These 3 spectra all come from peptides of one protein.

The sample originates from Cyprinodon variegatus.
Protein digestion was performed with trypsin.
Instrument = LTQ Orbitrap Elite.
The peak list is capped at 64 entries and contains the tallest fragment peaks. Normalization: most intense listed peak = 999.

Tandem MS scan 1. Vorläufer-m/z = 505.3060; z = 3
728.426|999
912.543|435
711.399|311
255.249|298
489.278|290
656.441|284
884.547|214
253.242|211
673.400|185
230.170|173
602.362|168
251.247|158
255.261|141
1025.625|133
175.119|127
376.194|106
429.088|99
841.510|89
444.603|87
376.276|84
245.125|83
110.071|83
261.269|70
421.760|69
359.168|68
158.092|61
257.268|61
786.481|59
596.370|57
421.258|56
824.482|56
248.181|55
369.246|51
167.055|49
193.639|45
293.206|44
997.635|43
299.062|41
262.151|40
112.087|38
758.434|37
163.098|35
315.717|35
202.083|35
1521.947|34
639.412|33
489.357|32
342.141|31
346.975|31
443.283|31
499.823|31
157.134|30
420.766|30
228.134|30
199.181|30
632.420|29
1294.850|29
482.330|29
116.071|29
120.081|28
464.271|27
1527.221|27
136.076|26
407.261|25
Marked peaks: 175.12 is y1+, 262.15 is y2+, 376.19 is y3+, 489.28 is y4+, 602.36 is y5+, 673.40 is y6+, 786.48 is y7+, 193.64 is b1++, 728.43 is b5+, 841.51 is b6+, 421.26 is b6++, 912.54 is b7+, 1025.63 is b8+, 158.09 is y1-NH3+, 245.13 is y2-NH3+, 359.17 is y3-NH3+, 482.33 is b2-NH3+, 596.37 is b4-NH3+, 711.40 is b5-NH3+, 824.48 is b6-NH3+, 884.55 is a7+, 997.64 is a8+, 202.08 is int NS, 228.13 is int IN, 112.09 is imm(R-NH3), 230.17 is whole tag
Suggested sequence: [TMT6plex]-RLGGDLAIINSR
Est. probability: 99%
Could also be: none

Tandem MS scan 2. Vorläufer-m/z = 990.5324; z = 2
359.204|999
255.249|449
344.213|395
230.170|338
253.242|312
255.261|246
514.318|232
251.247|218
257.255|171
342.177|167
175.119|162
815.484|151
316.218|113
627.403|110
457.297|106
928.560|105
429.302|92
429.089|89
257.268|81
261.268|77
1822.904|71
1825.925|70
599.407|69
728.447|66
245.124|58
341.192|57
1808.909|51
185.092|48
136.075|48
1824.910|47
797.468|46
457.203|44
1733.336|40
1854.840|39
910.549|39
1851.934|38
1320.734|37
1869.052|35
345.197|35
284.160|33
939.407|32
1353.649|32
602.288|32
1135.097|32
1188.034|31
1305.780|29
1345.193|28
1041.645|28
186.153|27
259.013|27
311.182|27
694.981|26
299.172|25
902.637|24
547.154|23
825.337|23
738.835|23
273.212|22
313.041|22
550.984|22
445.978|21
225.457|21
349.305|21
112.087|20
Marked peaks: 175.12 is y1+, 359.20 is y3+, 602.29 is y5+, 939.41 is y8+, 1353.65 is y12+, 344.21 is b1+, 457.30 is b2+, 514.32 is b3+, 627.40 is b4+, 728.45 is b5+, 815.48 is b6+, 928.56 is b7+, 1041.65 is b8+, 245.12 is y2-NH3+, 341.19 is y3-H2O+, 342.18 is y3-NH3+, 457.20 is y4-NH3+, 797.47 is b6-H2O+, 910.55 is b7-H2O+, 316.22 is a1+, 429.30 is a2+, 599.41 is a4+, 185.09 is int PS, 112.09 is imm(R-NH3), 136.08 is imm(Y), 230.17 is whole tag
Suggested sequence: [TMT6plex]-NIGITSLISSYQDPSR
Est. probability: 99%
Could also be: none

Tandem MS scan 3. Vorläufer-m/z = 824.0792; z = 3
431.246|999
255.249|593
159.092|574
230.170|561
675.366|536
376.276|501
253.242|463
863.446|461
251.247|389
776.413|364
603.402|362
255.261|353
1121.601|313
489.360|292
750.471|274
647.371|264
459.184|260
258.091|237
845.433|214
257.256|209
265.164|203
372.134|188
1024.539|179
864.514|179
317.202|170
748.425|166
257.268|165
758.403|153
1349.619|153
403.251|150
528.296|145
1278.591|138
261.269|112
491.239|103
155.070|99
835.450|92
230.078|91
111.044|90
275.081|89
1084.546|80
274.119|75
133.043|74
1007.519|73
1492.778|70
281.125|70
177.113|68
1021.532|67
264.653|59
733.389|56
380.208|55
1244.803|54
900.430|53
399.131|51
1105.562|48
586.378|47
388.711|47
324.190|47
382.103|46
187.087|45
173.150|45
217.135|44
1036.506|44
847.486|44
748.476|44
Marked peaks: 376.28 is y1+, 489.36 is y2+, 603.40 is y3+, 750.47 is y4+, 864.51 is y5+, 1024.54 is y6+, 1121.60 is y7+, 317.20 is b1+, 431.25 is b2+, 528.30 is b3+, 675.37 is b4+, 776.41 is b5+, 863.45 is b6+, 1278.59 is b9+, 586.38 is y3-NH3+, 847.49 is y5-NH3+, 1007.52 is y6-NH3+, 758.40 is b5-H2O+, 845.43 is b6-H2O+, 403.25 is a2+, 647.37 is a4+, 835.45 is a6+, 230.08 is int ND, 258.09 is int PC[Carbamidomethyl], 274.12 is int SW, 275.08 is int C[Carbamidomethyl]N, 372.13 is int PC[Carbamidomethyl]N, 133.04 is imm(C(cam)), 159.09 is imm(W), 230.17 is whole tag
Suggested sequence: [TMT6plex]-SNPFTSWNDAPC[Carbamidomethyl]NFNLK[TMT6plex]
Est. probability: 99%
Could also be: none

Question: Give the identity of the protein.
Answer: CD209 antigen-like protein A (A0A3Q2G6W0).

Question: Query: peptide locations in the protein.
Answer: RLGGDLAIINSR (197-208), NIGITSLISSYQDPSR (211-226), SNPFTSWNDAPCNFNLK (279-295).

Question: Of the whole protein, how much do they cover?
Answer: The protein has 306 residues and they cover 45 of them (15%).